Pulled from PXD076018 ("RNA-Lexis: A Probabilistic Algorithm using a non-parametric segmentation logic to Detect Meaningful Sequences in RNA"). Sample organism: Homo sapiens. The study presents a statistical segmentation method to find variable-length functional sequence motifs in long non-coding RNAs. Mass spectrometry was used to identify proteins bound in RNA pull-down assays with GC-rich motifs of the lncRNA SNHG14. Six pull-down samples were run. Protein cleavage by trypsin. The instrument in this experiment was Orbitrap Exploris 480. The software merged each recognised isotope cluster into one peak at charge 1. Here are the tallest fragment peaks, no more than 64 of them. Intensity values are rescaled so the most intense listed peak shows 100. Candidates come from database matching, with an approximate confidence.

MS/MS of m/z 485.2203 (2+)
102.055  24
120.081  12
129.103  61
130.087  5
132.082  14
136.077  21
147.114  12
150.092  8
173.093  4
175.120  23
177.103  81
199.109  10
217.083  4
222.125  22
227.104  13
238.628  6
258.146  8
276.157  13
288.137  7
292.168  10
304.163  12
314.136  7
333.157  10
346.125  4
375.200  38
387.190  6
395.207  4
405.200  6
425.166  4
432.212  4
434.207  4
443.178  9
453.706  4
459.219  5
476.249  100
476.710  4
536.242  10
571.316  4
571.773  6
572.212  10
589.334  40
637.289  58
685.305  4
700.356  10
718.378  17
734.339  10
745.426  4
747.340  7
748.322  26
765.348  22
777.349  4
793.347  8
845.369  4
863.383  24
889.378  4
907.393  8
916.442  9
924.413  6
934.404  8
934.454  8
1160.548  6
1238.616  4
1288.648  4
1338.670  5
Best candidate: [Carbamidomethyl]-FQTMEEK (0.90)
Mods: carbamidomethylation on the N-terminus; Molecular formula: C41H64N10O15S; Theoretical neutral mass: 968.4273 Da; Precursor error: -1.3 ppm; Backbone bonds with an ion: 6 of 6
Matched peaks: a1 at 177.103; y1-H2O at 129.103; y5 at 637.289; y6-NH3 at 748.322; immonium E at 102.055; y6 at 765.348; y2 at 276.157; immonium F at 120.081; y1 at 147.114; b2 at 333.157; y4 at 536.242; y2-H2O at 258.146; y6-H2O at 747.340; y3 at 405.200; y3-H2O at 387.190; y1-NH3 at 130.087; b3 at 434.207; p-NH3++ at 476.710